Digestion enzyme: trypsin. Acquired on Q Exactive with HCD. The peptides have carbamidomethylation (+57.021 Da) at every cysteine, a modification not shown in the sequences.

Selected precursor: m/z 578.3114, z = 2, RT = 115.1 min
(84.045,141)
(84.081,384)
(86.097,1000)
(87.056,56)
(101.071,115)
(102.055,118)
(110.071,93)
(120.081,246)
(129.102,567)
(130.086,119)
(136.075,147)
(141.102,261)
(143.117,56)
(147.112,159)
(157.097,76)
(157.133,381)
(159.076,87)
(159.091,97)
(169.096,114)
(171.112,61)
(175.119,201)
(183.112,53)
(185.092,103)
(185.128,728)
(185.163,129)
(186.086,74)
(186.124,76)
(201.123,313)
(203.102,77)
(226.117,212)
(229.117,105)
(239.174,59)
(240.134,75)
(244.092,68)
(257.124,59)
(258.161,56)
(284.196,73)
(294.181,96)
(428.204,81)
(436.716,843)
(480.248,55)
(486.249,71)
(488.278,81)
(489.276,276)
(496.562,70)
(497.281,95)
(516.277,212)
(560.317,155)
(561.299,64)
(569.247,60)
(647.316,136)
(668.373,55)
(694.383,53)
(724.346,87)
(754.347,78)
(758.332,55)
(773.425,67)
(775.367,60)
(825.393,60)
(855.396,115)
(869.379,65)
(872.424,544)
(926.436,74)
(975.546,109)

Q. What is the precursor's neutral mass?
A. 1154.608 Da, obtained as 2 × (m/z − 1.00728).

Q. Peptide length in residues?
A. 11 residues.

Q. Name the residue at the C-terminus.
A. Lysine (K).

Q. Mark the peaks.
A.
84.045	immonium Q-NH3
84.081	immonium K-NH3
86.097	immonium L/I
101.071	immonium Q
129.102	y1-H2O
130.086	y1-NH3
147.112	y1
157.133	a2
185.128	b2
186.086	internal QG
226.117	internal PQ
284.196	b3
428.204	y8-NH3^2
436.716	y8^2
486.249	y9^2
516.277	y5
647.316	y6
775.367	y7
855.396	y8-NH3
872.424	y8

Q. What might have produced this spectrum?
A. ALVPQMPQGSK
Confidence: high

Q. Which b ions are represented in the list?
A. b2 and b3.

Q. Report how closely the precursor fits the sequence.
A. theoretical_mz=578.3132; error=-3.1 ppm.